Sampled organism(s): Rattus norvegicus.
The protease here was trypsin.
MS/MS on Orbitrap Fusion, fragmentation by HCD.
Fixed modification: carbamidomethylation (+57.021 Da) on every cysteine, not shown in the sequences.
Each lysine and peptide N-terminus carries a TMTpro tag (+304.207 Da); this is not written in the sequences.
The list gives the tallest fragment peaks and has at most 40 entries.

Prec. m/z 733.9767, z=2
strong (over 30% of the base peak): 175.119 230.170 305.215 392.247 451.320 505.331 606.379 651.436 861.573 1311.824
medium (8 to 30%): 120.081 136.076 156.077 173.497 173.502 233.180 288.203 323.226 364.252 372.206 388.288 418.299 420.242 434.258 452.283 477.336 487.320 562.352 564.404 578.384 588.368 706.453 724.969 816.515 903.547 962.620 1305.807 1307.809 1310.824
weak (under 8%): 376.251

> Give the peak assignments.
451.32 (y1 +K), 564.40 (y2 +L), 651.44 (y3 +S), 861.57 (y5 +PL), 962.62 (y6 +T), 392.25 (b1 +S), 505.33 (b2 +L), 606.38 (b3 +T), 816.52 (b5 +PL), 903.55 (b6 +S), 487.32 (b2-H2O), 588.37 (b3-H2O), 364.25 (a1), 477.34 (a2), 578.38 (a3), 724.97 (prec-H2O++), 305.22 (whole tag)

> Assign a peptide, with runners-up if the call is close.
1. SLTPLSLK [99%]

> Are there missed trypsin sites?
None.